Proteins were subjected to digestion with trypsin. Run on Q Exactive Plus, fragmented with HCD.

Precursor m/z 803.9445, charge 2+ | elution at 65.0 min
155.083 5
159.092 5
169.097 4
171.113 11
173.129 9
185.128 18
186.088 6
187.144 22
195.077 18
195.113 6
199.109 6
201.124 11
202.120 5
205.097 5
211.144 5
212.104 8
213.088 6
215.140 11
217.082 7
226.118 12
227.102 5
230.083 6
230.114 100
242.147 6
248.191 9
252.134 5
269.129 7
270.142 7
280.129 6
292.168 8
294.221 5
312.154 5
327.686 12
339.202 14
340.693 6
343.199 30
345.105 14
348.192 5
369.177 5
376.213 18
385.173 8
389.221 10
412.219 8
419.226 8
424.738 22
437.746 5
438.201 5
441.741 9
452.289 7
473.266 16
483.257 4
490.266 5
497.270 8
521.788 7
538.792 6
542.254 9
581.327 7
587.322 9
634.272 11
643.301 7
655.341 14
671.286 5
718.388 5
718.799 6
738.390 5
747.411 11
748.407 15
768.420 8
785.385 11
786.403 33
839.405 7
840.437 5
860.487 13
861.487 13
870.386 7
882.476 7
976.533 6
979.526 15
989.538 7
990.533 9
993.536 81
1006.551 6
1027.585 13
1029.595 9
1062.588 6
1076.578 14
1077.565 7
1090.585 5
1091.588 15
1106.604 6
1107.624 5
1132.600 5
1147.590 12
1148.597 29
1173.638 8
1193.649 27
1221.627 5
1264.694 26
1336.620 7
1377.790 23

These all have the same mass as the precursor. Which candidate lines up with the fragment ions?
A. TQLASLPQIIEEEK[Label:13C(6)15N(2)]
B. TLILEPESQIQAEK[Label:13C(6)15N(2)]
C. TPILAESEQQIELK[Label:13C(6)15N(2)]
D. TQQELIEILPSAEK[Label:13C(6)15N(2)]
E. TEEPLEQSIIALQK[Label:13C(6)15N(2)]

Answer: A
The b and y ion matches total 11 for A, 2 for B, 1 for C, 2 for D and 0 for E.

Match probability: 0.99
Marked peaks: 202.120 a2 | 212.104 b2-18 | 213.088 b2-17 | 230.114 b2 | 339.202 internal-LPQ | 343.199 b3 | 452.289 internal-LPQI | 483.257 b5-18 | 497.270 y8^2 | 542.254 y4 | 581.327 internal-PQIIE | 655.341 y5 | 768.420 y6 | 993.536 y8 | 1106.604 y9 | 1193.649 y10 | 1264.694 y11 | 1377.790 y12